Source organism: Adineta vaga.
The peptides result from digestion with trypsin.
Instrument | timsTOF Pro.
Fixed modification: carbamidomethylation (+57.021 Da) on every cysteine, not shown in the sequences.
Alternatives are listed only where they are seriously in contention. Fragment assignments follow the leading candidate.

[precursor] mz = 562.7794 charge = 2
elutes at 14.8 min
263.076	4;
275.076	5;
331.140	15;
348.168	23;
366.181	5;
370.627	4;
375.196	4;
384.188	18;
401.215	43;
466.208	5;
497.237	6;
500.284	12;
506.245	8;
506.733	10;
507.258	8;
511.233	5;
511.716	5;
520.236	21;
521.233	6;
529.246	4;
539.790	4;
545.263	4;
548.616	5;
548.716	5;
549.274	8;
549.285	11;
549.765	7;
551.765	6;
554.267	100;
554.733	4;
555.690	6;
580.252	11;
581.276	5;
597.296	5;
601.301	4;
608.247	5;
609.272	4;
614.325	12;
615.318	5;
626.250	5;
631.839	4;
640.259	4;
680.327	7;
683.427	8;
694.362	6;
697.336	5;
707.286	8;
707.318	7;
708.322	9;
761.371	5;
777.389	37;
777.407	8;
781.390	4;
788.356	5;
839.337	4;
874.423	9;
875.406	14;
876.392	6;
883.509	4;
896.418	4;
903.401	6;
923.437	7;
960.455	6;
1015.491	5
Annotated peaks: 401.215: y3, 500.284: y4, 614.325: y5, 777.389: y6, 874.423: y7, 506.245: y8(2+), 348.168: b3, 511.233: b4, 384.188: y3-NH3, 597.296: y5-NH3, 497.237: y8-H2O(2+), 608.247: b5-NH3, 707.318: b6-NH3, 554.267: p-NH3(2+)
Matches:
1) LHD(-h2o)YNVPER (confidence 85%)
2) something else (confidence 15%)
Monoisotopic mass: 1123.5411 Da
Intensity explained: 48%
Bonds covered: 6 of 8
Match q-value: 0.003
Residues the ladder does not order: P7-R9